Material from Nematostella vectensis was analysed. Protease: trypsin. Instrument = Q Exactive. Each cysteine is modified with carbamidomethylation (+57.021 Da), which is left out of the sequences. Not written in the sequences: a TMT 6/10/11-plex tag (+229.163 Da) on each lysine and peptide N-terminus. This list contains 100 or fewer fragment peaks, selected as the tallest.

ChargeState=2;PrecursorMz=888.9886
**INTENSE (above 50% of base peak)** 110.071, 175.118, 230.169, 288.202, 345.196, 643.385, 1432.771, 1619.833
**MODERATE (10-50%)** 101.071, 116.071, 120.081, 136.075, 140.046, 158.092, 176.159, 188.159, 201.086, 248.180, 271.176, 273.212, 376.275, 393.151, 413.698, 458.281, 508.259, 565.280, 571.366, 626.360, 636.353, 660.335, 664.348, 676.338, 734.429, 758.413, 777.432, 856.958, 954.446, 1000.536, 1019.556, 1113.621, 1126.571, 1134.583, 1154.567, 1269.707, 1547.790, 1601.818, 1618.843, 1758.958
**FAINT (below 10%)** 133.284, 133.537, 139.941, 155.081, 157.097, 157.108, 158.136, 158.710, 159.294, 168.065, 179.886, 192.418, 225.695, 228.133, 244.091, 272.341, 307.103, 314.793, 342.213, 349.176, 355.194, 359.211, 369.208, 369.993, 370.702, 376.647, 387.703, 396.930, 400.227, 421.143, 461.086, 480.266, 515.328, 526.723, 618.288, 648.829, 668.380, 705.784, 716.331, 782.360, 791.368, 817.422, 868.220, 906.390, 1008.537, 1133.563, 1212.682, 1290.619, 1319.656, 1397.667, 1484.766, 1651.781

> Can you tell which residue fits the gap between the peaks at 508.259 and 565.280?
Between the peaks lies a gap of 57.021, matching glycine (G), for which the residue mass is 57.021.

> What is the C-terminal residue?
Arginine, i.e. R.

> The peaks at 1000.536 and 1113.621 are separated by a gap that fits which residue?
The peaks are 113.085 apart, matching leucine or isoleucine (L/I) with residue mass 113.084.

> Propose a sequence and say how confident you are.
DYGVLLEDQGVALR, probability 99%

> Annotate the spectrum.
101.071 → Q immonium
136.075 → Y immonium
157.097 → internal GV
157.108 → y1-H2O
158.092 → y1-NH3
175.118 → y1
228.133 → internal GVA
230.169 → intact tag
244.091 → internal DQ
271.176 → y2-NH3
288.202 → y2
342.213 → y3-NH3
345.196 → b1
370.702 → y7-H2O++
480.266 → a2
508.259 → b2
515.328 → y5
565.280 → b3
626.360 → y6-NH3
636.353 → a4
643.385 → y6
664.348 → b4
758.413 → y7
777.432 → b5
1000.536 → y9
1019.556 → b7
1113.621 → y10
1134.583 → b8
1212.682 → y11
1269.707 → y12
1319.656 → b10
1432.771 → y13